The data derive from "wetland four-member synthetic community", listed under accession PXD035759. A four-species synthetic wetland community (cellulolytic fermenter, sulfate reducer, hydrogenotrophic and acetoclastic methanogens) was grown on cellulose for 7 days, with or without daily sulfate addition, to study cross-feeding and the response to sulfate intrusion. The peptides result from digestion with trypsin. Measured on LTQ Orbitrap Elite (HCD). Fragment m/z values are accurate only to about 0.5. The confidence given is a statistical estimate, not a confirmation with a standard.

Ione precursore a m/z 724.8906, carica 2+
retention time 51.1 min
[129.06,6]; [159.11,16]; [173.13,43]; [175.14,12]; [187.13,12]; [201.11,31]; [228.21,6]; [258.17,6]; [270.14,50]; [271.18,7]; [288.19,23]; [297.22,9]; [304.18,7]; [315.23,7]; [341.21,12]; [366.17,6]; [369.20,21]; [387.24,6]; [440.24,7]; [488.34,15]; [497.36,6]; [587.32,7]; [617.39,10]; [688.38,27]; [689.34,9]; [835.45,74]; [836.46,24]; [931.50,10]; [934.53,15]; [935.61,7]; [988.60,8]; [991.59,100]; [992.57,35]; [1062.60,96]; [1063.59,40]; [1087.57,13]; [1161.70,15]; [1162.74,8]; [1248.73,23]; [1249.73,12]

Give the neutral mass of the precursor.
1447.767 Da, i.e. (m/z − 1.00728) × 2.

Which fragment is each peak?
175.14 y1
304.18 y2
488.34 y4
617.39 y5
688.38 y6
835.45 y7
934.53 y8
991.59 y9
1062.60 y10
1161.70 y11
1248.73 y12
201.11 b2
288.19 b3
387.24 b4
270.14 b3-H2O
369.20 b4-H2O
440.24 b5-H2O
497.36 b6-H2O
173.13 a2
689.34 y6 M+1
836.46 y7 M+1
935.61 y8 M+1
992.57 y9 M+1
1063.59 y10 M+1
1162.74 y11 M+1
1249.73 y12 M+1

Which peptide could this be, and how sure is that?
SLSVAGVFAEAIER
Est. probability: 0.99

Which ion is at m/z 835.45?
m/z 835.45 = y7; the last 7 residues (FAEAIER), charge 1+.

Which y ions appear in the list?
y1, y2, y4, y5, y6, y7, y8, y9, y10, y11 and y12.

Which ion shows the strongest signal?
Assignment for m/z 991.59: y9, i.e. the last 9 residues (GVFAEAIER), charge 1+.

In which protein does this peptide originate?
Ribose-phosphate pyrophosphokinase (prs, B8I058, Ruminiclostridium cellulolyticum), residues 292 to 305.